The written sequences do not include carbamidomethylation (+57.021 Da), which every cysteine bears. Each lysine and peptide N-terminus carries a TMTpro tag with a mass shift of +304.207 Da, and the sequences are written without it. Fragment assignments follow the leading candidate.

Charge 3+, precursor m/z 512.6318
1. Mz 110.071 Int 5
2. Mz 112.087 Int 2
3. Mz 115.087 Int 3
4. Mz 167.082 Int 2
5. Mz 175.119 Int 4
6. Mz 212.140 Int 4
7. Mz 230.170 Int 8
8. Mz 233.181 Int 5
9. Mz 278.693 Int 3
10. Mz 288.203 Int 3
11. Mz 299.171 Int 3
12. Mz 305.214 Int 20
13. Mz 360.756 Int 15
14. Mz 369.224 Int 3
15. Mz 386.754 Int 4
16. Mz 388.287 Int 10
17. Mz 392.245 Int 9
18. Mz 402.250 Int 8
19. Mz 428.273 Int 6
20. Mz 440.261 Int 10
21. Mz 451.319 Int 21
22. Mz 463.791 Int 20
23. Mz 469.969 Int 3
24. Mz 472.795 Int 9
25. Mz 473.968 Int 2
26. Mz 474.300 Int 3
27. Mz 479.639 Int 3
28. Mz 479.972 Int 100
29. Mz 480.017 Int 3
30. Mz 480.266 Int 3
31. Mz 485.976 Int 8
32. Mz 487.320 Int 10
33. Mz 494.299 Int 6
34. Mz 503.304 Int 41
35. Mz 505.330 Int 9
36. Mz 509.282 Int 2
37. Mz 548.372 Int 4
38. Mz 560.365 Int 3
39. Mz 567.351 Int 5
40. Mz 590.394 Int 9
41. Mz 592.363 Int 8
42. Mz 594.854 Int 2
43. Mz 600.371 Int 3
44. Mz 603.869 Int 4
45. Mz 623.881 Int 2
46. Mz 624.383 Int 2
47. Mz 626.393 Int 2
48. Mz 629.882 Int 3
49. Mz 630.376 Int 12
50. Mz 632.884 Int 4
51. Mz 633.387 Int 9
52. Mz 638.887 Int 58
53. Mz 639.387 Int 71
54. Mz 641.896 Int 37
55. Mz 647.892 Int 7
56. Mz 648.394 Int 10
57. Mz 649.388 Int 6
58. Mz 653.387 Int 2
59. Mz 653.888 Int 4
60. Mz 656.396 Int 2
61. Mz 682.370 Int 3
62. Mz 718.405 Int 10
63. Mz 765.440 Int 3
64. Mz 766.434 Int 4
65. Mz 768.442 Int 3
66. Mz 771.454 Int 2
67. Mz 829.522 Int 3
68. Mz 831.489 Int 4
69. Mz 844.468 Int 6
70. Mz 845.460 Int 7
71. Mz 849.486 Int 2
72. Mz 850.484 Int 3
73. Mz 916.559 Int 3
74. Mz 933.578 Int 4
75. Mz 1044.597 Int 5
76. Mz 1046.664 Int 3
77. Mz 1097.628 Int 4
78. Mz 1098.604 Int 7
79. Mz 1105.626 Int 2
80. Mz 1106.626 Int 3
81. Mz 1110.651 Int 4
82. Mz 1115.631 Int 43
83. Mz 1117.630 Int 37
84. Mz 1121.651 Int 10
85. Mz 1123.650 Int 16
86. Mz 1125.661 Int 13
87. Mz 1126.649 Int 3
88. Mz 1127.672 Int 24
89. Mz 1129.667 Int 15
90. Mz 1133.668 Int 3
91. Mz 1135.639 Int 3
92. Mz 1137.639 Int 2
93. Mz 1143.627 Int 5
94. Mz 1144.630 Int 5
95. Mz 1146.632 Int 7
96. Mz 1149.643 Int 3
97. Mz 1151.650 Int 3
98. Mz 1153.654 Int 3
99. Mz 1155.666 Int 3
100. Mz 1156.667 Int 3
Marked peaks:
* 451.32 = y1 +K
* 360.76 = y3(2+) +LR
* 1144.63 = y7
* 392.25 = b1 +S
* 505.33 = b2 +L
* 592.36 = b3 +S
* 649.39 = b4 +G
* 590.39 = y2-NH3
* 933.58 = y6-H3PO4
* 1046.66 = y7-H3PO4
* 487.32 = b2-H2O
* 718.41 = b5-H3PO4
* 831.49 = b6-H3PO4
* 494.30 = b7-H3PO4(2+)
* 479.97 = precursor-H3PO4(3+)
* 768.44 = precursor(2+)
* 112.09 = imm(R-NH3)
* 305.21 = whole tag
Putative peptide: SLSGS[Phospho]LRK [90%]
Mods: phosphorylation on S5 | Calculated mass: 1534.8729 Da | Mass error: +0.4 ppm | Intensity explained: 26% | Neutral mass: 1534.874 Da

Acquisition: In terms of species, the sample is from Homo sapiens. Sample details: strain: HEC-50B; material: cells; time: 12 days culture; extract: phosphopeptides (Fe-NTA enrichment); mixed conditions: wild type and MAPK14 knockout, 2D monolayer and 3D spheroid; fraction: 2. The protein sample was treated with trypsin for digestion. Spectra from Orbitrap Exploris 480, fragmentation method HCD.